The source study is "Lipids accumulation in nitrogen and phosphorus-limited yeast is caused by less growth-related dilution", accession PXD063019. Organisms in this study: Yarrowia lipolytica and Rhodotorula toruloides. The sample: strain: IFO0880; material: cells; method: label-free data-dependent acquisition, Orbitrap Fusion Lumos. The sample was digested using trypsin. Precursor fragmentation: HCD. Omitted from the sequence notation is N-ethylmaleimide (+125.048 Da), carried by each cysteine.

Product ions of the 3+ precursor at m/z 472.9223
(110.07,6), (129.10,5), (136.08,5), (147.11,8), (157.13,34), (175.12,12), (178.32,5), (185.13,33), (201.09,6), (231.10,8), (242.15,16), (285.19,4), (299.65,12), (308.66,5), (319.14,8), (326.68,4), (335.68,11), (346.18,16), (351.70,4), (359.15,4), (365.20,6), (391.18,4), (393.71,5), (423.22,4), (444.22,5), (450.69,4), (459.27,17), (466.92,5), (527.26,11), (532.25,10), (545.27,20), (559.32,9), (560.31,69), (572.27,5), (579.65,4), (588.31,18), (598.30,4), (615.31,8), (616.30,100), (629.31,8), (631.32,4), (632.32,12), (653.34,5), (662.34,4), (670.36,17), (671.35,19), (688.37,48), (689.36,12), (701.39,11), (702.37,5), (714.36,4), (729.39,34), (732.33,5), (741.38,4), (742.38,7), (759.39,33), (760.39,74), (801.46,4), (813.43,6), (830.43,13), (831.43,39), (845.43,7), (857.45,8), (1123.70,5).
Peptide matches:
1) RSAETALQTLNGR (0.99)
Formula: C57H101N21O21 | Calculated monoisotopic mass: 1415.7481 Da | Precursor error: -2.1 ppm | Bond coverage: 8 of 12 | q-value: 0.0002 | Neutral mass: 1415.745 Da | Specificity: one end was not made by the enzyme
Ions assigned: 616.30 (b6), 560.31 (y5), 688.37 (y6), 729.39 (b7), 157.13 (int. AL-CO), 185.13 (int. AL), 545.27 (b5), 671.35 (y6-NH3), 588.31 (a6), 459.27 (y4), 670.36 (y6-H2O), 242.15 (int. LQ), 346.18 (y3), 299.65 (b6-H2O++), 175.12 (y1), 527.26 (b5-H2O), 701.39 (a7), 335.68 (y6-H2O++), 231.10 (int. ET), 857.45 (b8), 201.09 (int. AE), 365.20 (b7++), 308.66 (b6++), 466.92 (prec-H2O+++), 444.22 (b4), 801.46 (y7), 598.30 (b6-H2O)